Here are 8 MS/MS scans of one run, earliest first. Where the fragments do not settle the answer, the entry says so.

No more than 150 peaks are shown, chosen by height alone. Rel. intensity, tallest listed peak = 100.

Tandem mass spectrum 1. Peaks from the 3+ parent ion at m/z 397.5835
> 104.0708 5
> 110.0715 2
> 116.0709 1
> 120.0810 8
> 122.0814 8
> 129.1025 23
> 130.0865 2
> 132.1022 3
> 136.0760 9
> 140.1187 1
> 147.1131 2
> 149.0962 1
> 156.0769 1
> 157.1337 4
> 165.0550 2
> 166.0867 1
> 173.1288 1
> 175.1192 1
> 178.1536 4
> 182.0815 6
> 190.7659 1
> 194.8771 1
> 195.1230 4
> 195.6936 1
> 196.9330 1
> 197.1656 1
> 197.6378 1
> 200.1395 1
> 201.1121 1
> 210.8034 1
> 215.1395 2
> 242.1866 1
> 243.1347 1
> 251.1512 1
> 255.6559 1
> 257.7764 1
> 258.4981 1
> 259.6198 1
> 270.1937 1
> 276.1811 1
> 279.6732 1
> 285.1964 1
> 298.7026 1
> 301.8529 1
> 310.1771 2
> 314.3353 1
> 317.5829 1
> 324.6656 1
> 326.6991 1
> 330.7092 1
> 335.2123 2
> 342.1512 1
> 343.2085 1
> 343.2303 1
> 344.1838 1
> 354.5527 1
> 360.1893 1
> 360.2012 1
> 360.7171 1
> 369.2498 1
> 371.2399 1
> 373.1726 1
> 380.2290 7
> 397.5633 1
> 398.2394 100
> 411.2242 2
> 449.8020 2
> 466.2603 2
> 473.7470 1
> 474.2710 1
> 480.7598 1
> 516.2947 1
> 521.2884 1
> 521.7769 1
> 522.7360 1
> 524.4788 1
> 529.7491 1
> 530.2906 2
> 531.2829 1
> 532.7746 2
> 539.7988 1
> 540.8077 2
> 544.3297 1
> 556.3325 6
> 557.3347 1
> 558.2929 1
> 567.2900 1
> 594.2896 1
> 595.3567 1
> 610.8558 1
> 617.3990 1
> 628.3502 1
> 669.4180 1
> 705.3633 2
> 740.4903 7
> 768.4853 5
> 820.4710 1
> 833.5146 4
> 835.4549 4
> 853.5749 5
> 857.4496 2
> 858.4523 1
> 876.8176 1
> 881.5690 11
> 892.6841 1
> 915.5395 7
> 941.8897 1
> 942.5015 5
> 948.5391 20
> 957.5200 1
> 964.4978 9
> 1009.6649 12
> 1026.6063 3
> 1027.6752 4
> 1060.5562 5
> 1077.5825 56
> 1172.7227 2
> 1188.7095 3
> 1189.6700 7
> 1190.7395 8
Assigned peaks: y1 +Y 182.08; y2 +K 310.18; b4 556.33; b5 +L 669.42; b5(2+) 335.21; b6 +V 768.49; b7 +L 881.57; b8 +K 1009.66; b5-NH3(2+) 326.70; a6 740.49; a7 853.57; prec 1190.74; imm Y 136.08; b4 M+1 557.33
Match: RRKDLVLKY
Confidence: very likely, 90%
Precursor error: -0.7 ppm
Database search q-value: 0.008
Further peaks fit a co-eluting peptide: KSSGKFFTYK [z=3] - y1 147.11; b4 360.19; y3 411.22; y4 558.29; y5 705.36

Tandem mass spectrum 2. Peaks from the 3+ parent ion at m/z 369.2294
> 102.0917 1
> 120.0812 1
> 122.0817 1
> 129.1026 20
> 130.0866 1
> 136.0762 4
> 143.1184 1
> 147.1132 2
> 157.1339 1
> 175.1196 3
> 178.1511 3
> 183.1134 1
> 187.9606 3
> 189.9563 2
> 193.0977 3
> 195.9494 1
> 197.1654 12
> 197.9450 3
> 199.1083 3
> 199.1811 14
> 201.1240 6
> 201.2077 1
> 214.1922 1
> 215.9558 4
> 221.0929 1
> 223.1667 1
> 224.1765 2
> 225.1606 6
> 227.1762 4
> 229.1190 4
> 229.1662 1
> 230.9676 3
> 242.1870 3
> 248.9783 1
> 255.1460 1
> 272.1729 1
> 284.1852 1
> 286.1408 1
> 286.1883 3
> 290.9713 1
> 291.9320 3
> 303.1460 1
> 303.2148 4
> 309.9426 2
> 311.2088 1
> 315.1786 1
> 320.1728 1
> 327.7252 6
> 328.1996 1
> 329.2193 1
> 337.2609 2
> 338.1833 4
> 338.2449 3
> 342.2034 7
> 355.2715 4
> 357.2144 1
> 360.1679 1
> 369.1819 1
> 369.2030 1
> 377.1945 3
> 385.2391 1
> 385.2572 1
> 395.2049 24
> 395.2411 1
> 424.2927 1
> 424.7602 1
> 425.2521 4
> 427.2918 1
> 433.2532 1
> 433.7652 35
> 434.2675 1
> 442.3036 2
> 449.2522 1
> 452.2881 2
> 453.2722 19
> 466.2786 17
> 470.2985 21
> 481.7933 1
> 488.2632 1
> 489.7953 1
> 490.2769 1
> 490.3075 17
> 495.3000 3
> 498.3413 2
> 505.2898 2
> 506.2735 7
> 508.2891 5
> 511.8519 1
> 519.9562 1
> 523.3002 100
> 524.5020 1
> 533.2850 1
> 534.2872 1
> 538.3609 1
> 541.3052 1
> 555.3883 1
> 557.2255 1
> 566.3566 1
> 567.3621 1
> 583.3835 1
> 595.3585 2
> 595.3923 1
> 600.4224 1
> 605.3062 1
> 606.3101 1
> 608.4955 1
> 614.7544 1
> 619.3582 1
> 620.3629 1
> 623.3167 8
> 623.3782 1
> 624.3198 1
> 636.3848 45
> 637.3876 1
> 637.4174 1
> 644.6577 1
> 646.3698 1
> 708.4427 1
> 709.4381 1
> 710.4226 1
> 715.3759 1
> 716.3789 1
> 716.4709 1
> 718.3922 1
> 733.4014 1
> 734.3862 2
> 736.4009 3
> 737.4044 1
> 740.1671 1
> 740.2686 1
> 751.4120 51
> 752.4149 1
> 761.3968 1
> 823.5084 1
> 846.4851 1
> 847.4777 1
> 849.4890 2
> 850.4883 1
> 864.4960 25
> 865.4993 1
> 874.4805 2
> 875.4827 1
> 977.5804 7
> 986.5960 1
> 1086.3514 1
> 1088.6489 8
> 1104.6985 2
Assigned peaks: y2 +RY 338.18; y5 +GID 623.32; y6 +K 751.41; y7 +L 864.50; y8 +L 977.58; b2 +KL 242.19; b3 +L 355.27; y2-H2O 320.17; y5-H2O 605.31; y6-H2O 733.40; y6-NH3 734.39; y7-H2O 846.49; y7-NH3 847.48; b2-H2O 224.18; b2-NH3 225.16; b3-H2O 337.26; b3-NH3 338.24; a2 214.19; internal-GID 286.14; imm Y 136.08; y5-H2O M+1 606.31; y5 M+1 624.32; y6 M+1 752.41; y7 M+1 865.50
Match: KLLKGIDRY
Confidence: very likely, 90%
Precursor error: +0.8 ppm

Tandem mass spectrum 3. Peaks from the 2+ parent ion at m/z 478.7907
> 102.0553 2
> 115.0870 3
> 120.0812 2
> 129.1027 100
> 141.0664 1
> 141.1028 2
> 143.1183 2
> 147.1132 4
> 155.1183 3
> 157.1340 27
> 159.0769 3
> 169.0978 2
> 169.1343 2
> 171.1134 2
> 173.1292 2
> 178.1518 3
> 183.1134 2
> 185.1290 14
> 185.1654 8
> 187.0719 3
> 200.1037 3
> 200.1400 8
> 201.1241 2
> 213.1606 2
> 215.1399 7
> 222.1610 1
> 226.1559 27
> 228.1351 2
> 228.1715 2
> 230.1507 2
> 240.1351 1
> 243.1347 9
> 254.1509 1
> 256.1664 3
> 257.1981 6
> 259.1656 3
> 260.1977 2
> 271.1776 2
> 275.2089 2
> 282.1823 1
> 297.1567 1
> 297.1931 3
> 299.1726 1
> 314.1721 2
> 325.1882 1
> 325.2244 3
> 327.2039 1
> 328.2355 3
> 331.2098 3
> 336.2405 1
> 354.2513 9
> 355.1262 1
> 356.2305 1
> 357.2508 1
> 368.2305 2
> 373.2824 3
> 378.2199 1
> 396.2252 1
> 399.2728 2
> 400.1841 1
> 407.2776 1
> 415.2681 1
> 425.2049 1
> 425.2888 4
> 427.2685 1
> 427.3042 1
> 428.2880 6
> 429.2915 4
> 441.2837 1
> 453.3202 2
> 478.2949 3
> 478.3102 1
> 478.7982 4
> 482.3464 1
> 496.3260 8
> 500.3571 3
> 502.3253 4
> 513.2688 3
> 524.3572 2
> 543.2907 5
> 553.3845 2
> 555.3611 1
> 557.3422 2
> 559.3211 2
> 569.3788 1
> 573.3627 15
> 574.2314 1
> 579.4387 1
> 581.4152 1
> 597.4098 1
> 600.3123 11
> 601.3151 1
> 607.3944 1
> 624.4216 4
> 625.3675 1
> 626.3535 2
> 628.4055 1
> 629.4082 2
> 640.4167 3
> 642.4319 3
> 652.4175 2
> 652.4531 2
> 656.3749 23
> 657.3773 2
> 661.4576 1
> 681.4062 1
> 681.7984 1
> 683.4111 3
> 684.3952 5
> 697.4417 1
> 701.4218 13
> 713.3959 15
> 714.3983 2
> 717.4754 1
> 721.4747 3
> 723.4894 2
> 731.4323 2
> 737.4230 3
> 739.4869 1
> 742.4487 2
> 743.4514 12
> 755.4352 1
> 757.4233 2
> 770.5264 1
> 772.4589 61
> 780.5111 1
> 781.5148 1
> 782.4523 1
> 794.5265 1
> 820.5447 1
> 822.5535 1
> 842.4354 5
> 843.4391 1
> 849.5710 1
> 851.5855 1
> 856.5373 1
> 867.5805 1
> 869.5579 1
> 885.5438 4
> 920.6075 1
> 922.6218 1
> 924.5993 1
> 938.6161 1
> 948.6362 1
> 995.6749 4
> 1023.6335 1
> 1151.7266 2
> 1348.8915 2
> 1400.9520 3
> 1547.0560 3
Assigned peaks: y1 +K 147.11; y2 +L 260.20; y3 +L 373.28; y4 +E 502.33; y5 +A 573.36; y6 +Q 701.42; y7 +A 772.46; y8 +L 885.54; b2 +AL 185.13; b3 +A 256.17; y1-H2O 129.10; y6-H2O 683.41; y6-NH3 684.40; y7-NH3 755.44; y7-NH3(2+) 378.22; a2 157.13; a3 228.17; internal-AEL 314.17; internal-AQAE 400.18; imm E 102.06
Match: ALAQAELLK
Confidence: near certain, 99%
Precursor error: -3.5 ppm
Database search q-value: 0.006
Protein match: Secretory carrier-associated membrane protein 1 (SCAMP1, O15126)
Protein's organism: Homo sapiens
Further peaks fit a co-eluting peptide: VINSIPLAK [z=2] - b2 213.16; b3 327.20; y4 428.29; y6 628.41; y7 742.45

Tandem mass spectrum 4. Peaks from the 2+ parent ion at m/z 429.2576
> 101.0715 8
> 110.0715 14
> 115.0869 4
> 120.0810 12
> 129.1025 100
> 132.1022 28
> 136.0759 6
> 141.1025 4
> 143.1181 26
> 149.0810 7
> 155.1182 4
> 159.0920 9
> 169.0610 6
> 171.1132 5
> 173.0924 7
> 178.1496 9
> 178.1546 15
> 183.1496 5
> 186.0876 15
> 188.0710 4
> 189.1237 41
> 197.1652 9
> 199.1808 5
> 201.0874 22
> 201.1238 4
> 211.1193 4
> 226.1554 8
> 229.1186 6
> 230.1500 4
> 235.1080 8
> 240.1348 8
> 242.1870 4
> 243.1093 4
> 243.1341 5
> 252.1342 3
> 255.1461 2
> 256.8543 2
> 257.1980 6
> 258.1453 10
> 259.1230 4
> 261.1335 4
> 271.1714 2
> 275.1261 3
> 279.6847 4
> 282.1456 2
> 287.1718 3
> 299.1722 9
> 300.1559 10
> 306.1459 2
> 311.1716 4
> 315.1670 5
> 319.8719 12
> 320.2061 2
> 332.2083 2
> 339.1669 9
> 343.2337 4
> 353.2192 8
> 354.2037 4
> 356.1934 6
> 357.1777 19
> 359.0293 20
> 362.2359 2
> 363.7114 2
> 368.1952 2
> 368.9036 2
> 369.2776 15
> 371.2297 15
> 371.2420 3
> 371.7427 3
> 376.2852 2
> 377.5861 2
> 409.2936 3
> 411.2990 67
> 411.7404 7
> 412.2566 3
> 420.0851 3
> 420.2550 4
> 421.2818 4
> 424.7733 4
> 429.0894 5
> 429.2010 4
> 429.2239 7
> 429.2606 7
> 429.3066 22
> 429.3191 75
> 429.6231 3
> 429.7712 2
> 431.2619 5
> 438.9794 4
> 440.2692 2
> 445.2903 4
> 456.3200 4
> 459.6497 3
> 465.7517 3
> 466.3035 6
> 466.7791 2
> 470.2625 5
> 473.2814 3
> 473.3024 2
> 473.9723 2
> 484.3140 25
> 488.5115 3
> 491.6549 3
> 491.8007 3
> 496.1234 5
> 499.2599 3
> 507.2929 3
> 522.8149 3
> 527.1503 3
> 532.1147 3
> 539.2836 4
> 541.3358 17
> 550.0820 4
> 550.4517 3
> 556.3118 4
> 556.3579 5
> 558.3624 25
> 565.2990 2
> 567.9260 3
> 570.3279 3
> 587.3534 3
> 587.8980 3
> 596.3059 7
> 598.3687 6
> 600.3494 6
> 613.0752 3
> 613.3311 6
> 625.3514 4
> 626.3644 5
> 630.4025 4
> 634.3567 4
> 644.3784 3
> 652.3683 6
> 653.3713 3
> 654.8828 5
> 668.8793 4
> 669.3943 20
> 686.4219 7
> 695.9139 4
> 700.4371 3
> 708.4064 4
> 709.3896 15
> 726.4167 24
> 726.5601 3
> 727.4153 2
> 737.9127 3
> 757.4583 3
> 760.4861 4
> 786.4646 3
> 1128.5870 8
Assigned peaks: y1 +L 132.10; y2 +G 189.12; b2 +KE 258.15; b3 +L 371.23; b4 +L 484.31; b5 +G 541.34; b5(2+) 271.17; b6 +Q 669.39; b7 +G 726.42; b7(2+) 363.71; y2-H2O 171.11; y3-H2O 299.17; y3-NH3 300.16; y4-H2O 356.19; y4-NH3 357.18; y5-NH3 470.26; b2-H2O 240.13; b3-H2O 353.22; b3-NH3 354.20; b4-H2O 466.30; b6-NH3 652.37; b7-H2O 708.41; b7-NH3 709.39; a2 230.15; a3 343.23; a4 456.32; prec-H2O(2+) 420.26; prec(2+) 429.26; internal-GQG 243.11; internal-LLGQ 412.26; imm Q 101.07; b6-NH3 M+1 653.37
Match: KELLGQGL
Confidence: likely, 75%
Alternatives: KELLGQGI - long shot, 20%
These differ only by I and L, which have the same mass.
Further peaks fit a co-eluting peptide: TAGRVLEL [z=2] - b2 173.09; b6 598.37; y6 686.42; b7 727.42; y7 757.46

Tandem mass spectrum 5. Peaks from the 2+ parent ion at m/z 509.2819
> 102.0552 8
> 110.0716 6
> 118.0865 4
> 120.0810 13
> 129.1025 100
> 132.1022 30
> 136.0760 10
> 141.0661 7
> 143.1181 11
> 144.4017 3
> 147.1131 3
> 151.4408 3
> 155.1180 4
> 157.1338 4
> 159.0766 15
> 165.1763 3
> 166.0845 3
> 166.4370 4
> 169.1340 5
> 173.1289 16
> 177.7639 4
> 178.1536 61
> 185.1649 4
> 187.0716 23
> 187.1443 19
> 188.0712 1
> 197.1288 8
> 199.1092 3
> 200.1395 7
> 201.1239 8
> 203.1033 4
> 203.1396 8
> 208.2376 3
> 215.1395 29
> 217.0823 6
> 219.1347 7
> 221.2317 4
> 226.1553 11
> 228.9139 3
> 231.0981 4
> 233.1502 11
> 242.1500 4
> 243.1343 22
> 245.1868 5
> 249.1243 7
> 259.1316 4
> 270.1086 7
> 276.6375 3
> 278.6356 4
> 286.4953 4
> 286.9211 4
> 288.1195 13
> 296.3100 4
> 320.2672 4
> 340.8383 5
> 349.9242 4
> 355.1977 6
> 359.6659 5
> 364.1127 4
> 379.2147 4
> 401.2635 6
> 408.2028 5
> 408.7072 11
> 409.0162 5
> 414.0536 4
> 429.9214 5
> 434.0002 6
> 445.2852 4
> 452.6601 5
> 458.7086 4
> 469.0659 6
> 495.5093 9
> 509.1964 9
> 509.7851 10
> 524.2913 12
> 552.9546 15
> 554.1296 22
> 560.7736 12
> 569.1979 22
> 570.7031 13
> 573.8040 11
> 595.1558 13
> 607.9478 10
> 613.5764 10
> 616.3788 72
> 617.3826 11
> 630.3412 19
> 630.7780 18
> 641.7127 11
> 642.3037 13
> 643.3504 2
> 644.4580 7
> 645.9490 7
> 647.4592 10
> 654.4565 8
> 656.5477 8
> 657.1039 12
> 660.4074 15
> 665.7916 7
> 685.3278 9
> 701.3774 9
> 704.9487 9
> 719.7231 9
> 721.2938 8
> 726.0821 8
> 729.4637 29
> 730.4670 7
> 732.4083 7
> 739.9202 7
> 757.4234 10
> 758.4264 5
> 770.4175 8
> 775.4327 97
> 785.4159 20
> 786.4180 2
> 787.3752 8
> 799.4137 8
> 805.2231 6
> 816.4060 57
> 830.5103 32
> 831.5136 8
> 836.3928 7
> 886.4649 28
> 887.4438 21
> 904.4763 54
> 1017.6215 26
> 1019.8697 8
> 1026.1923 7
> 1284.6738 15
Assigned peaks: nothing assigned
Match: no reliable match

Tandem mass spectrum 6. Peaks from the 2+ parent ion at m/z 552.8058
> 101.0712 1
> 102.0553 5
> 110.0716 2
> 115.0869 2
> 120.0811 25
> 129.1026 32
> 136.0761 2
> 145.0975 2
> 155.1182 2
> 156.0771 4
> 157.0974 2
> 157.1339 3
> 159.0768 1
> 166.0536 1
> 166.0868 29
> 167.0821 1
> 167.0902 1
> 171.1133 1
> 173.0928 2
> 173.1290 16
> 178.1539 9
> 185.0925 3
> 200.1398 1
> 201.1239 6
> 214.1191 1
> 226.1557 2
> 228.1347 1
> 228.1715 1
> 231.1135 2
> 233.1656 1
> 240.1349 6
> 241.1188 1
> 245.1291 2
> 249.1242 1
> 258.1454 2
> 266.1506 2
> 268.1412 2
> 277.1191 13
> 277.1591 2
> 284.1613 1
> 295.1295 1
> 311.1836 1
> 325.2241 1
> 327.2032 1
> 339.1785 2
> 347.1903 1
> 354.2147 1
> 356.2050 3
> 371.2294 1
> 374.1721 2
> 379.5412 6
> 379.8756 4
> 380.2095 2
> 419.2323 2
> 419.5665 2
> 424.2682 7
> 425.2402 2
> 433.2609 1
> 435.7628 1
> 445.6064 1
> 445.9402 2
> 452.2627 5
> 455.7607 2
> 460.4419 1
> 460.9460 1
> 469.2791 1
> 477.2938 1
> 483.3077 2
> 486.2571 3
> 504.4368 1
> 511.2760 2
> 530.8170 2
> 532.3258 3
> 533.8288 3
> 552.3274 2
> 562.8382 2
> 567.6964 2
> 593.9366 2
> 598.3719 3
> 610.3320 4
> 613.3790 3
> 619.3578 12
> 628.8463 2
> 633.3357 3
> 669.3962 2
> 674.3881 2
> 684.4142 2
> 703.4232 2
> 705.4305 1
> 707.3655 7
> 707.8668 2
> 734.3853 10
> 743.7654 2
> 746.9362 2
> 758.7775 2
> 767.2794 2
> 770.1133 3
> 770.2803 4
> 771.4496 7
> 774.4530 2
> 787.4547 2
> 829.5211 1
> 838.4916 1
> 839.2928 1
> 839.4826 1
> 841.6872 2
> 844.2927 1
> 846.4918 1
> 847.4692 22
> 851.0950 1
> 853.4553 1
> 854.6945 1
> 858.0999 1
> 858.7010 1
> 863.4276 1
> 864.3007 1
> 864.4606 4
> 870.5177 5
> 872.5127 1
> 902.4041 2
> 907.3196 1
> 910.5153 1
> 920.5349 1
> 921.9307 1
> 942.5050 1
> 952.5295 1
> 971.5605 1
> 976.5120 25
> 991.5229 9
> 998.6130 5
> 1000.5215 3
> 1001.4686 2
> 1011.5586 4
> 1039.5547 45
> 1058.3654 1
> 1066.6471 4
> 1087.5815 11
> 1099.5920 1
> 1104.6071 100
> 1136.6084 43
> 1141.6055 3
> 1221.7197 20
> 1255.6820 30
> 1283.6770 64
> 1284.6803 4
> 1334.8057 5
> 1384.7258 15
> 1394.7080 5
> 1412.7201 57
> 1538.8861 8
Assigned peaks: y4 532.33; y5 +S 619.36; y6 +D 734.39; y7 +L 847.47; y8 +E 976.51; b2 +KE 258.15; b3 +L 371.23; b4 +D 486.26; b2-H2O 240.13; b2-NH3 241.12; prec 1104.61; imm E 102.06; imm F 120.08
Match: KELDSPFRL
Confidence: very likely, 90%
Precursor error: -0.4 ppm
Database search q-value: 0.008
Protein match: Protein PHTF2 (PHTF2, Q8N3S3)
Protein's organism: Homo sapiens

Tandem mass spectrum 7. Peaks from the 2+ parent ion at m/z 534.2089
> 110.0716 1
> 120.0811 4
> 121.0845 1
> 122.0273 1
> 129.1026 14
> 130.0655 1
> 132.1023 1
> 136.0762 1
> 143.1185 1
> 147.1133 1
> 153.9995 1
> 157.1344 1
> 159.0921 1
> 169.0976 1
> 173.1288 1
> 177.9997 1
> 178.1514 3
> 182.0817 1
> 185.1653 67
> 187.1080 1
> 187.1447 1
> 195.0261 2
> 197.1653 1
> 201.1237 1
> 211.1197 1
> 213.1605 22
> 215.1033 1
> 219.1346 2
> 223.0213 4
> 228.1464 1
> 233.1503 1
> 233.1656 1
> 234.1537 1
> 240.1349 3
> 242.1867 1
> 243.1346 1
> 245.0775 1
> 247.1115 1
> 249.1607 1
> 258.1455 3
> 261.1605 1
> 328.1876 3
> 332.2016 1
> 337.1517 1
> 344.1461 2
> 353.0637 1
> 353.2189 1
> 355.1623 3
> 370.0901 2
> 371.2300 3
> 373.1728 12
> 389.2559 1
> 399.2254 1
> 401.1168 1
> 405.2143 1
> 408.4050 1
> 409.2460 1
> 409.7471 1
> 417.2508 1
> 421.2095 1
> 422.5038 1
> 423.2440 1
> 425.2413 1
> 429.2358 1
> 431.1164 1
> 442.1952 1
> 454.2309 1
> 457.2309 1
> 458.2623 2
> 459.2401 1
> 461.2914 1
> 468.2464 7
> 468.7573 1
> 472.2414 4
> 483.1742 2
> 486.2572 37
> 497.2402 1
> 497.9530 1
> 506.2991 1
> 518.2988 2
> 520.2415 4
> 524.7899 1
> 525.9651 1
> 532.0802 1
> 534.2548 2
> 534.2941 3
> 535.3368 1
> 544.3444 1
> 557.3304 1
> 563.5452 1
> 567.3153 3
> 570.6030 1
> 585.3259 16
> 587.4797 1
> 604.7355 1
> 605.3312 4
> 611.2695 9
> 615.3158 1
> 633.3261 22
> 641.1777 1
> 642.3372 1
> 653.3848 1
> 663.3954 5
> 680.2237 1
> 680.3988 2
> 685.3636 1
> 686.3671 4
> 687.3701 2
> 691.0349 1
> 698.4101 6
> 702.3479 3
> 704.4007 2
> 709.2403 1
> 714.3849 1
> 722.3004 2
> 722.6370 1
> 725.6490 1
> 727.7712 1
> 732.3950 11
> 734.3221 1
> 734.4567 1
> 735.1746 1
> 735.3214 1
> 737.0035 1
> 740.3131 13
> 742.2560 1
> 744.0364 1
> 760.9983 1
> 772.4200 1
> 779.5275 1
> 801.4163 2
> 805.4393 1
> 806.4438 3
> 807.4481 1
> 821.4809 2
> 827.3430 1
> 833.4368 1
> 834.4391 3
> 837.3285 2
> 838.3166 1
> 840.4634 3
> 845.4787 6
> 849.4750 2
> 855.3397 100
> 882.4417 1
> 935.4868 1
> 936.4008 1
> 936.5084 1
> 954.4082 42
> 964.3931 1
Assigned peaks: nothing assigned
Match: not identified

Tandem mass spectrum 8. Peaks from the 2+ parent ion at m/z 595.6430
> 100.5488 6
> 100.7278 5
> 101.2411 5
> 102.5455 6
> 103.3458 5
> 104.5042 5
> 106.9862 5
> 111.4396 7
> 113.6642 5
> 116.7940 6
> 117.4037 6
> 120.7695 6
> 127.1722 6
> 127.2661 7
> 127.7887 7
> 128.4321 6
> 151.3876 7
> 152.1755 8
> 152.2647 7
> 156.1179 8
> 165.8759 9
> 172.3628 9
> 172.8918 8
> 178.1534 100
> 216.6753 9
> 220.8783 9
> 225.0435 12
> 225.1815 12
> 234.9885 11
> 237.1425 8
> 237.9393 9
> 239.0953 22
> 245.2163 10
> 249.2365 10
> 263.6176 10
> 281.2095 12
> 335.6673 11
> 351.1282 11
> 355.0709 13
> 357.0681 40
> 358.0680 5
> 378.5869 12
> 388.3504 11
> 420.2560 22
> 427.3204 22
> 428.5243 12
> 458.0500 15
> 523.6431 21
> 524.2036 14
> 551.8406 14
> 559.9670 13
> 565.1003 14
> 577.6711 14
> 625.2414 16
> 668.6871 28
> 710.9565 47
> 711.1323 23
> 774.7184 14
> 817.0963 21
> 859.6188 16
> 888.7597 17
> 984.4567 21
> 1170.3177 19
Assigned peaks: nothing assigned
Match: unknown

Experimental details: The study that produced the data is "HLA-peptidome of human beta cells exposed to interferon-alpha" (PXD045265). Organism of origin: Homo sapiens. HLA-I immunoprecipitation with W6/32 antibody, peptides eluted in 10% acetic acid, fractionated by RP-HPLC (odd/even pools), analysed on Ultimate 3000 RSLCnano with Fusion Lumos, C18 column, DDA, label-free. Experimental condition: strain: ECN90 beta-cell line; material: pancreatic beta cells; treatment: interferon-alpha; fraction: odd HPLC fractions pool. No digest: the peptides were measured without adding a protease.